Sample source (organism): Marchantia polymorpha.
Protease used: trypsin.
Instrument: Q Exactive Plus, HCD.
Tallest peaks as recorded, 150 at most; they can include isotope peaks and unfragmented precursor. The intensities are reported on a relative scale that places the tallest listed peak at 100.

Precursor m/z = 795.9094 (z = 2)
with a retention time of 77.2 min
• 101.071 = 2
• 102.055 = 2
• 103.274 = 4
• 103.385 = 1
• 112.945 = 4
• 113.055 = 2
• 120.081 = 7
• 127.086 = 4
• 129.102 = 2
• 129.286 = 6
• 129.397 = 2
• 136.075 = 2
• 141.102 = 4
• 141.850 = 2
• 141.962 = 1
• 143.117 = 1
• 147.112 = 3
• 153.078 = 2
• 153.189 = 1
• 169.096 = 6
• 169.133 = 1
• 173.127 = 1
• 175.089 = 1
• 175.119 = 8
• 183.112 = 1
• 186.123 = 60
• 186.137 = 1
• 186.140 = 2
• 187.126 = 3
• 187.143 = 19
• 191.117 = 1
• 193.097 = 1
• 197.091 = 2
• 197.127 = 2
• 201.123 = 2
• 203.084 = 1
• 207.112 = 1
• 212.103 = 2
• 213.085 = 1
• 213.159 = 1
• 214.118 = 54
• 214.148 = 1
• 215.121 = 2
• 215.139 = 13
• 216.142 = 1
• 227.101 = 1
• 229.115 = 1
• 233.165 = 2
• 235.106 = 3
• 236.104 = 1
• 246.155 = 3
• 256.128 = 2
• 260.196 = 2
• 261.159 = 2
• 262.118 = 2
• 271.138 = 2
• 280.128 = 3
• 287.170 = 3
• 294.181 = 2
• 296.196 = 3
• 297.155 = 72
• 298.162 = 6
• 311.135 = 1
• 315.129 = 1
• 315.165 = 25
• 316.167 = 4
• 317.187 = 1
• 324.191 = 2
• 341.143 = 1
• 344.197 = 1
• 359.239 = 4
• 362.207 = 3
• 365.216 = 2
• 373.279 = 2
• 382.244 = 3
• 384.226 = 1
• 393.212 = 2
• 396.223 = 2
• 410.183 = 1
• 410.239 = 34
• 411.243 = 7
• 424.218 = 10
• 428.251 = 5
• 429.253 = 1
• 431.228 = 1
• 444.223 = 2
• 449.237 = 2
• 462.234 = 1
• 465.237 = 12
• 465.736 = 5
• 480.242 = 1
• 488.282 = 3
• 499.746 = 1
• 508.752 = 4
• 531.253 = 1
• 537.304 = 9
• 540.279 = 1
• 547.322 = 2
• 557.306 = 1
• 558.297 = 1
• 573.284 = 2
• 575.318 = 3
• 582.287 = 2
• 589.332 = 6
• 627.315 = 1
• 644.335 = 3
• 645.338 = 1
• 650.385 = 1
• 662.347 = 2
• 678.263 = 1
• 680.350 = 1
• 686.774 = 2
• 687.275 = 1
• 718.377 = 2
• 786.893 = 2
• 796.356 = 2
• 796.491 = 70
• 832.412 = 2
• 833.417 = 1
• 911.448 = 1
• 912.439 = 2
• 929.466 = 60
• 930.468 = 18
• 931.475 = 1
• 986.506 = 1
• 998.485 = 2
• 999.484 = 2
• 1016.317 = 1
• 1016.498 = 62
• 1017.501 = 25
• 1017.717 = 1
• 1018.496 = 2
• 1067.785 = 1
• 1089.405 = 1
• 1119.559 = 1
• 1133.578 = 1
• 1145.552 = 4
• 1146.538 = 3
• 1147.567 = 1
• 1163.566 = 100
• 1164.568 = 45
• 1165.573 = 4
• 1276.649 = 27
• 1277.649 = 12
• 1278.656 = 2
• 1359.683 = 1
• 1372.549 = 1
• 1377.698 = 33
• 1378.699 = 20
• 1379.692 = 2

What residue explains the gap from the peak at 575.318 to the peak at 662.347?
For a gap of 87.029, the match is serine (S), with residue mass 87.032.

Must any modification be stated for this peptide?
No, there is none to report.

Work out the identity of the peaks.
175.12 → y1
246.16 → y2
359.24 → y3
488.28 → y4
589.33 → y5
718.38 → y6
832.41 → y7
929.47 → y8
465.24 → y8²⁺
1016.50 → y9
508.75 → y9²⁺
1163.57 → y10
582.29 → y10²⁺
1276.65 → y11
1377.70 → y12
214.12 → b2
315.17 → b3
428.25 → b4
575.32 → b5
662.35 → b6
911.45 → y8-H2O
912.44 → y8-NH3
998.49 → y9-H2O
499.75 → y9-H2O²⁺
1145.55 → y10-H2O
1146.54 → y10-NH3
573.28 → y10-H2O²⁺
1359.68 → y12-H2O
680.35 → y12-H2O²⁺
197.09 → b2-NH3
297.16 → b3-H2O
410.24 → b4-H2O
557.31 → b5-H2O
644.34 → b6-H2O
186.12 → a2
287.17 → a3
547.32 → a5
173.13 → int. VT-CO
183.11 → int. VT-H2O
187.14 → int. TI-CO
197.13 → int. TI-H2O
201.12 → int. VT
207.11 → int. FS-CO
212.10 → int. PN
215.14 → int. TI
233.17 → int. IF-CO
235.11 → int. FS
261.16 → int. IF
341.14 → int. PNE
344.20 → int. TIF-H2O
362.21 → int. TIF
449.24 → int. TIFS
102.06 → immonium E
120.08 → immonium F
187.13 → a2 13C
215.12 → b2 13C
216.14 → int. TI 13C
316.17 → b3 13C
411.24 → b4-H2O 13C
429.25 → b4 13C
465.74 → y8²⁺ 13C
645.34 → b6-H2O 13C
833.42 → y7 13C
930.47 → y8 13C
931.48 → y8 13C2
999.48 → y9-H2O 13C
1017.50 → y9 13C
1018.50 → y9 13C2
1164.57 → y10 13C
1165.57 → y10 13C2
1277.65 → y11 13C
1278.66 → y11 13C2
1378.70 → y12 13C
1379.69 → y12 13C2

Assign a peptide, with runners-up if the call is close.
- NVTIFSPNETELAR (confidence 0.99)

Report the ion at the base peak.
m/z 1163.566 is y10: the last 10 residues (FSPNETELAR), charge 1+.